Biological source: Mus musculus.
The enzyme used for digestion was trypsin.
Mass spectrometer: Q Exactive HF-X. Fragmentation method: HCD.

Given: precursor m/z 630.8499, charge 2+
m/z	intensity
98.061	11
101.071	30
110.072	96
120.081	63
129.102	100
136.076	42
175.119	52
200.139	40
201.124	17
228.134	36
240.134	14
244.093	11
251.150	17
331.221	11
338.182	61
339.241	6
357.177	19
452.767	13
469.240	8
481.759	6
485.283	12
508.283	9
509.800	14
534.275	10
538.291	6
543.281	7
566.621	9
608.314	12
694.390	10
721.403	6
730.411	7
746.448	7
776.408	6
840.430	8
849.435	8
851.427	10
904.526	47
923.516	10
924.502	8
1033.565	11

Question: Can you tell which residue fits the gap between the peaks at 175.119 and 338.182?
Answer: Gap 163.063: tyrosine (Y), residue mass 163.063.

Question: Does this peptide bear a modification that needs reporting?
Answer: No, none.

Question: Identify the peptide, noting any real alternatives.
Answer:
1. NLEPLKLDYR (firm)

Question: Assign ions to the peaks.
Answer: 136.076 imm(Y); 175.119 y1; 200.139 a2; 228.134 b2; 338.182 y2; 339.241 internal PLK; 357.177 b3; 452.767 y7++; 508.283 y8-H2O++; 694.390 y5; 730.411 internal PLKLDY; 904.526 y7; 923.516 b8; 1033.565 y8

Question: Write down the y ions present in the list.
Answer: y1, y2, y5, y7 and y8.

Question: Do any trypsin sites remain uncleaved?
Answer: 1 missed, following K6.